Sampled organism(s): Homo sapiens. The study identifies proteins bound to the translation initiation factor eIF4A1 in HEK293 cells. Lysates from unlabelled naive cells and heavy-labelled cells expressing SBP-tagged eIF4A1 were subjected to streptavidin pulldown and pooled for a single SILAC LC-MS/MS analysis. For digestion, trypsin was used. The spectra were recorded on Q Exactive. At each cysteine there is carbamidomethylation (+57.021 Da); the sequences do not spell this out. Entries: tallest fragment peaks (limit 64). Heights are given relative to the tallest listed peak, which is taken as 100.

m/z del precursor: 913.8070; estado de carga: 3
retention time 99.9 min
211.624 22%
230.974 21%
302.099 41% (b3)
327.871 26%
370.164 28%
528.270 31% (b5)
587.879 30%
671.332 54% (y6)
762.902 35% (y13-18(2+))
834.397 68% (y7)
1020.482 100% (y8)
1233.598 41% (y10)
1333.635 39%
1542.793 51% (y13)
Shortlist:
1. EGDLLFTVAK[Label:13C(6)15N(2)]DPIVNVWYSVNGER[Label:13C(6)15N(4)]	probable, 90%
Modified residues: a heavy SILAC label on K10 and a heavy SILAC label on R24 | Formula: C112[13C]12H189N25[15N]6O38 | Error: -1.6 ppm | Bonds covered: 7 of 23 | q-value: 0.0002 | Protein match: Eukaryotic translation initiation factor 3 subunit I (EIF3I, Q13347) | Protein positions: 21-44 | Taxon: Homo sapiens